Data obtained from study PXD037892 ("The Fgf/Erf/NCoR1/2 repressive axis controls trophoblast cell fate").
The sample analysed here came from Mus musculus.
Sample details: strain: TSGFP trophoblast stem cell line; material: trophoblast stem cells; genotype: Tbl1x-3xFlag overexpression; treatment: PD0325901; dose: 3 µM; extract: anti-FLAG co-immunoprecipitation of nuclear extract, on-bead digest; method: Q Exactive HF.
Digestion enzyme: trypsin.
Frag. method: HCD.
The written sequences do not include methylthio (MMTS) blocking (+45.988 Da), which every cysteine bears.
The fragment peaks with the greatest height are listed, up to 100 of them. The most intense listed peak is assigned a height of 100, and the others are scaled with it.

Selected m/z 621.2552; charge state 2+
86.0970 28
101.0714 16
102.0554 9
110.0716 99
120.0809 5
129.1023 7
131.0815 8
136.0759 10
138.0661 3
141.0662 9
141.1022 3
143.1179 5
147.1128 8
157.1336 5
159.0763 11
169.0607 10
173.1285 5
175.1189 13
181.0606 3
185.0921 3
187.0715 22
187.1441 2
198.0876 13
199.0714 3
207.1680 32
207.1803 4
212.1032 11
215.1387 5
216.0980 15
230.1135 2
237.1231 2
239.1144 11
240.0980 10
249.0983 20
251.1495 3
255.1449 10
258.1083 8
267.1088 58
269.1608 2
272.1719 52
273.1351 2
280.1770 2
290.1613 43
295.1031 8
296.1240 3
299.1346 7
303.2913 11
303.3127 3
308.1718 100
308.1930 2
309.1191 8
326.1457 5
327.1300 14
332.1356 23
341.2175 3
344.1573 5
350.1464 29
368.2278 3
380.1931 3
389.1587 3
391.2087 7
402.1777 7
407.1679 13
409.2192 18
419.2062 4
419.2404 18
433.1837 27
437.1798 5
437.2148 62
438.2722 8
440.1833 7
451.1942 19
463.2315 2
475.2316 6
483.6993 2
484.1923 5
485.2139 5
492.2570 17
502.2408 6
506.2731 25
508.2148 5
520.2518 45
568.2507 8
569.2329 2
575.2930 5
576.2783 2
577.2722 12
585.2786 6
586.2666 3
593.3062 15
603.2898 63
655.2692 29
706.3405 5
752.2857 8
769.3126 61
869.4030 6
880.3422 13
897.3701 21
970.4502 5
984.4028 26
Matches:
1. EGASQNCSFPR: 99%
Modifications: only the fixed ones | Error: -0.5 ppm | Cleavages seen: 9 of 10 | Species: Mus musculus | Observed mass: 1240.496 Da | Stretches of unproven order: E1-G2
Assigned peaks: 101.0714 = imm(Q); 102.0554 = a1; 120.0809 = imm(F); 159.0763 = a2; 169.0607 = b2-H2O; 175.1189 = y1; 187.0715 = b2; 198.0876 = GAS-H2O internal; 216.0980 = GAS internal; 230.1135 = a3; 240.0980 = b3-H2O; 255.1449 = y2-NH3; 258.1083 = b3; 272.1719 = y2; 327.1300 = b4-H2O; 344.1573 = GASQ internal; 419.2404 = y3; 440.1833 = y7-H2O²⁺; 483.6993 = y8-H2O²⁺; 484.1923 = y8-NH3²⁺; 506.2731 = y4; 569.2329 = b6-H2O; 655.2692 = y5; 752.2857 = y6-NH3; 769.3126 = y6; 880.3422 = y7-NH3; 897.3701 = y7; 984.4028 = y8